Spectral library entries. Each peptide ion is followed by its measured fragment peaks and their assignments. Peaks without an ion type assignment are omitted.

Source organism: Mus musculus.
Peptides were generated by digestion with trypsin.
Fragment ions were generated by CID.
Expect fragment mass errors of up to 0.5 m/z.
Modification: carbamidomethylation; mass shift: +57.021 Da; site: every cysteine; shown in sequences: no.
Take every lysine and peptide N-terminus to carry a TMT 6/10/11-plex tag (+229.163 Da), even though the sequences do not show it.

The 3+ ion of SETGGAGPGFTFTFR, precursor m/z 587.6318
> 322.19 7 [y2]
> 395.19 24 [b7^2]
> 443.75 7 [b8^2]
> 472.36 21 [b9^2]
> 486.84 100 [y8^2]
> 515.42 38 [y9^2]
> 536.76 4 [b10-H2O^2]
> 545.78 37 [b10^2]
> 550.89 9 [y10^2]
> 570.30 19 [y4]
> 571.33 4 [y4 13C]
> 581.58 86 [precursor-H2O^3]
> 596.28 8 [b11^2]
> 660.76 12 [b12-H2O^2]
> 671.29 25 [y5]
> 672.43 5 [y5 13C]
> 789.29 42 [b7]
> 818.37 13 [y6]
> 943.38 5 [b9]
> 972.39 17 [y8]
Confidence: 99%

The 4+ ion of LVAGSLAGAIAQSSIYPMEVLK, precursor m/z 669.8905
> 376.19 81 [y1]
> 377.15 17 [y1 13C]
> 473.36 37 [y6^2]
> 485.29 23 [a3 or b9^2]
> 489.27 62 [y2]
> 490.26 11 [y2 13C]
> 554.87 40 [y7^2]
> 570.24 5 [b4]
> 577.48 59 [b11^2]
> 588.41 23 [y3]
> 611.50 13 [y8^2]
> 639.38 5 [b5-H2O]
> 684.90 54 [b13^2]
> 719.44 17 [b14-H2O^2]
> 775.98 100 [b15-H2O^2]
> 785.41 27 [b15^2]
> 797.86 14 [y12^2]
> 866.63 62 [b16^2]
Confidence: 99%

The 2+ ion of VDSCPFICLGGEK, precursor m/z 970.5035
> 329.40 8 [b1]
> 376.33 28 [y1]
> 444.33 61 [b2]
> 531.40 15 [b3]
> 562.42 7 [y3]
> 619.37 39 [y4]
> 663.30 25 [a4]
> 673.42 6 [b4-H2O]
> 691.26 45 [b4]
> 692.13 5 [b4 13C]
> 732.40 22 [y5]
> 892.41 62 [y6]
> 893.24 22 [y6 13C]
> 935.36 39 [b6]
> 961.68 64 [precursor-H2O^2]
> 1005.52 18 [y7]
> 1020.44 10 [a7]
> 1048.50 46 [b7]
> 1208.59 18 [b8]
> 1209.70 6 [b8 13C]
> 1249.82 100 [y9]
> 1321.61 22 [b9]
> 1322.48 8 [b9 13C]
> 1378.78 13 [b10]
> 1409.87 17 [y10]
> 1435.67 5 [b11]
> 1496.75 66 [y11]
> 1497.83 18 [y11 13C]
> 1564.69 37 [b12]
> 1565.66 8 [b12 13C]
> 1611.70 31 [y12]
> 1612.58 5 [y12 13C]
Confidence: 99%

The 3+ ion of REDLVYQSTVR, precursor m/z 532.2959
> 175.00 5 [y1]
> 315.61 100 [b3^2]
> 372.20 13 [b4^2]
> 421.80 15 [b5^2]
> 462.09 9 [y4]
> 503.34 11 [b6^2]
> 526.20 82 [precursor-H2O^3]
> 567.31 12 [b7^2]
> 590.02 9 [y5]
> 661.16 9 [b9^2]
> 710.83 11 [b10^2]
> 726.17 6 [b4-NH3]
> 753.08 17 [y6]
> 852.24 6 [y7]
> 965.19 35 [y8]
> 966.23 13 [y8 13C]
Confidence: 99%

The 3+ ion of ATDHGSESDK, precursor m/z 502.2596
> 327.89 18 [b4^2]
> 356.23 17 [b5^2]
> 376.39 13 [y1]
> 377.43 2 [y1 13C]
> 390.85 7 [b6-H2O^2]
> 399.91 21 [b6^2]
> 417.35 4 [y6-H2O^2]
> 455.36 14 [b7-H2O^2]
> 464.37 27 [b7^2]
> 494.77 5 [y7^2]
> 496.30 100 [precursor-H2O^3]
> 507.84 4 [b8^2]
> 517.28 16 [b3]
> 518.27 2 [b3 13C]
> 556.37 4 [b9-H2O^2]
> 565.28 13 [b9^2]
> 578.28 25 [y3]
> 579.20 4 [y3 13C]
> 654.39 11 [b4]
> 707.28 10 [y4]
> 708.25 2 [y4 13C]
> 794.33 8 [y5]
> 851.32 8 [y6]
> 852.37 1 [y6 13C]
Confidence: 99%